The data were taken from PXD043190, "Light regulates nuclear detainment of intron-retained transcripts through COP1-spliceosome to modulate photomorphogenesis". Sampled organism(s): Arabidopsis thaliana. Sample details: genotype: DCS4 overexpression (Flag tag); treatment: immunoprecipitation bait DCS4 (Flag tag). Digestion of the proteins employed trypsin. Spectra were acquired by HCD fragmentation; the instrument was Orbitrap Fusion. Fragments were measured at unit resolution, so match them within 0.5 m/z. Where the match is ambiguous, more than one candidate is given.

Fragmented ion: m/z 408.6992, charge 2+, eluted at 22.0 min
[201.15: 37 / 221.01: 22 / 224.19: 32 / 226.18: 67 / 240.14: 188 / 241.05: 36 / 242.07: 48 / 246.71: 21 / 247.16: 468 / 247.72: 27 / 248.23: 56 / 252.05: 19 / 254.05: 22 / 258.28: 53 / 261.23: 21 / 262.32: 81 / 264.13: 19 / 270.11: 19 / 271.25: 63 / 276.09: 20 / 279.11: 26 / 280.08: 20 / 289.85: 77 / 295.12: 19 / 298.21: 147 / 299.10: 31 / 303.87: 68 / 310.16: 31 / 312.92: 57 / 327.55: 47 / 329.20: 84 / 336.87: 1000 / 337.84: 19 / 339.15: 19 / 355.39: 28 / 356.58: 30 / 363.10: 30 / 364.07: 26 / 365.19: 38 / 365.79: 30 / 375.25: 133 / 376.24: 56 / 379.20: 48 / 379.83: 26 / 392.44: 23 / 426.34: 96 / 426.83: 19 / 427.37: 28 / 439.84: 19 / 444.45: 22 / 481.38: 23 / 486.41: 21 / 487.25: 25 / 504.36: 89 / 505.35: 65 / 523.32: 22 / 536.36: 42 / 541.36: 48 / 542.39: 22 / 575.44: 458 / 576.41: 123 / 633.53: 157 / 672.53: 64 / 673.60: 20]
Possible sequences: {"SGPAEKPM": "very high, 99%"}
Chemical formula: C34H57N9O12S
Calculated mass: 815.3847 Da
Mass error: -1.1 ppm
Share of listed intensity explained: 49%
Bond coverage: 5 of 7
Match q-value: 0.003
Neutral mass: 815.384 Da
Order taken from the database: S1-G2, P7-M8
Annotation:
[201.15: 37 (unknown) / 221.01: 22 (unknown) / 224.19: 32 (b3-18) / 226.18: 67 (unknown) / 240.14: 188 (unknown) / 241.05: 36 (unknown) / 242.07: 48 (b3) / 246.71: 21 (unknown) / 247.16: 468 (y2) / 247.72: 27 (unknown) / 248.23: 56 (unknown) / 252.05: 19 (unknown) / 254.05: 22 (unknown) / 258.28: 53 (unknown) / 261.23: 21 (unknown) / 262.32: 81 (unknown) / 264.13: 19 (unknown) / 270.11: 19 (unknown) / 271.25: 63 (unknown) / 276.09: 20 (unknown) / 279.11: 26 (unknown) / 280.08: 20 (unknown) / 289.85: 77 (unknown) / 295.12: 19 (unknown) / 298.21: 147 (unknown) / 299.10: 31 (unknown) / 303.87: 68 (unknown) / 310.16: 31 (unknown) / 312.92: 57 (unknown) / 327.55: 47 (unknown) / 329.20: 84 (unknown) / 336.87: 1000 (y6^2+) / 337.84: 19 (unknown) / 339.15: 19 (unknown) / 355.39: 28 (unknown) / 356.58: 30 (unknown) / 363.10: 30 (unknown) / 364.07: 26 (unknown) / 365.19: 38 (unknown) / 365.79: 30 (unknown) / 375.25: 133 (y3) / 376.24: 56 (unknown) / 379.20: 48 (unknown) / 379.83: 26 (unknown) / 392.44: 23 (unknown) / 426.34: 96 (unknown) / 426.83: 19 (unknown) / 427.37: 28 (unknown) / 439.84: 19 (unknown) / 444.45: 22 (unknown) / 481.38: 23 (unknown) / 486.41: 21 (unknown) / 487.25: 25 (unknown) / 504.36: 89 (y4) / 505.35: 65 (unknown) / 523.32: 22 (unknown) / 536.36: 42 (unknown) / 541.36: 48 (unknown) / 542.39: 22 (unknown) / 575.44: 458 (y5) / 576.41: 123 (y5 iso1) / 633.53: 157 (unknown) / 672.53: 64 (unknown) / 673.60: 20 (unknown)]